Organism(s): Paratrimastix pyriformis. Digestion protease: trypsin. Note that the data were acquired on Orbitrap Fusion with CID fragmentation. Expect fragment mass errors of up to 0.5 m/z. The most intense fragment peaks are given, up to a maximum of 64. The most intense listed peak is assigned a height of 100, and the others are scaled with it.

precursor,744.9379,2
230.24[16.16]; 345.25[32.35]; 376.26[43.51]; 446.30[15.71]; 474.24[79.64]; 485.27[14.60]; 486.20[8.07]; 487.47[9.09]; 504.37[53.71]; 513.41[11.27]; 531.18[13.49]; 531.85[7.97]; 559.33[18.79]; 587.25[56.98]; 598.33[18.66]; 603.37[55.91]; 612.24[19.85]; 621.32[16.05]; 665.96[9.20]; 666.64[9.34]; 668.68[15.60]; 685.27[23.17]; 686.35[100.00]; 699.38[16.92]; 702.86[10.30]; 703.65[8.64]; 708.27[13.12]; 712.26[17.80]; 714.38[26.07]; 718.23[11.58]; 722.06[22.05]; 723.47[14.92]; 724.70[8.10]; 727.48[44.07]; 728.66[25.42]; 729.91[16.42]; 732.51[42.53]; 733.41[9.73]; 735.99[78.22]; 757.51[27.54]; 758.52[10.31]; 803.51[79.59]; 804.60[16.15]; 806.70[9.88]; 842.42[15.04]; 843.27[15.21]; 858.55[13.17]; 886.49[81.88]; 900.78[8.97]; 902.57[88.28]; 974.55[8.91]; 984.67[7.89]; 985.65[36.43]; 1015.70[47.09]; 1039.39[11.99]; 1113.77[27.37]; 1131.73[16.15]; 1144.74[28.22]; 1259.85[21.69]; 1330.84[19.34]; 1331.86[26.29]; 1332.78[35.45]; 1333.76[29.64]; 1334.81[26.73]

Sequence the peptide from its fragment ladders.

The precursor, m/z 744.9379 with charge state 2+, has neutral mass 1487.861 Da.

y series, read from the C-terminus, beginning at water plus a proton (19.018):
y1 376.26: +357.24 = K(+229.16)
y2 504.37: +128.11 = Q
y3 603.37: +99.00 = V
y4 732.51: +129.14 = E
y5 803.51: +71.00 = A
y6 902.57: +99.06 = V
y7 1015.70: +113.13 = L/I
y8 1144.74: +129.04 = E
Subtracting the last y ion from MH+: 344.13 = D with the terminal +229.16

From a start of one proton (1.007), the b ions read from the N-terminal end:
b1 345.25: +344.24 = D with the terminal +229.16
b2 474.24: +128.99 = E
b3 587.25: +113.01 = L/I
b4 686.35: +99.10 = V
b5 757.51: +71.16 = A
b6 886.49: +128.98 = E
b7 985.65: +99.16 = V
b8 1113.77: +128.12 = Q
Last b -> MH+ - H2O (whole peptide): 357.09 = K(+229.16)

Spectrum assigned to [TMT6plex]-DEIVAEVQK[TMT6plex] (calc. 1487.860 Da). Caveat: nothing in these steps tells L from I.

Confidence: 0.99
Explained peaks:
  345.25 b1
  376.26 y1
  446.30 a2
  474.24 b2
  504.37 y2
  559.33 a3
  587.25 b3
  603.37 y3
  686.35 b4
  732.51 y4
  733.41 y4 13C
  735.99 parent-H2O 2+
  757.51 b5
  758.52 b5 13C
  803.51 y5
  804.60 y5 13C
  858.55 a6
  886.49 b6
  902.57 y6
  985.65 b7
  1015.70 y7
  1113.77 b8
  1144.74 y8